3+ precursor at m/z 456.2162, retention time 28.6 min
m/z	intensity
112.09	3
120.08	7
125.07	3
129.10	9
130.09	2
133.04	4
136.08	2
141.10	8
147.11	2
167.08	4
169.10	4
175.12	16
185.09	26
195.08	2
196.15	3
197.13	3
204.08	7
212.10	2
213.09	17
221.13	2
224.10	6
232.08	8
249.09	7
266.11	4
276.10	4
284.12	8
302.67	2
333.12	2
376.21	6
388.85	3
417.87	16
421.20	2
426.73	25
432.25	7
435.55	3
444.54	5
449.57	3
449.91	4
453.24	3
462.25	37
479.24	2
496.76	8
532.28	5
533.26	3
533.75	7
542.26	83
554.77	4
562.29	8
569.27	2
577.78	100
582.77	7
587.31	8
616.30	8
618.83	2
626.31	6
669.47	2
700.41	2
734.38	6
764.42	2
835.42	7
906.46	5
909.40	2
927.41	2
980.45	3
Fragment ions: 112.09 (imm. R-NH3), 120.08 (imm. F), 133.04 (imm. C(cam)), 141.10 (internal-PA-CO), 169.10 (internal-PA), 175.12 (y1+), 185.09 (a2+), 195.08 (b2-H2O+), 204.08 (internal-AC(cam)-CO), 213.09 (b2+), 232.08 (internal-AC(cam)), 266.11 (b3-H2O+), 284.12 (b3+), 302.67 (y4++), 333.12 (internal-C(cam)AT), 376.21 (y5++), 417.87 (y10+++), 426.73 (y6++), 453.24 (y7-H2O++), 462.25 (y7++), 533.26 (y8-H2O++), 533.75 (y8-NH3++), 542.26 (y8++), 569.27 (y9-NH3++), 577.78 (y9++), 587.31 (y4-NH3+), 626.31 (y10++), 734.38 (y5-NH3+), 835.42 (y6-NH3+), 906.46 (y7-NH3+)
Plausible peptides:
#1 DPAC(cam)ATFC(cam)LRR 99%
Mass error: -1.0 ppm | Residues the ladder does not order: C8-R10

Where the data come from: Precursor fragmentation: HCD. The sample consists of synthetic peptides.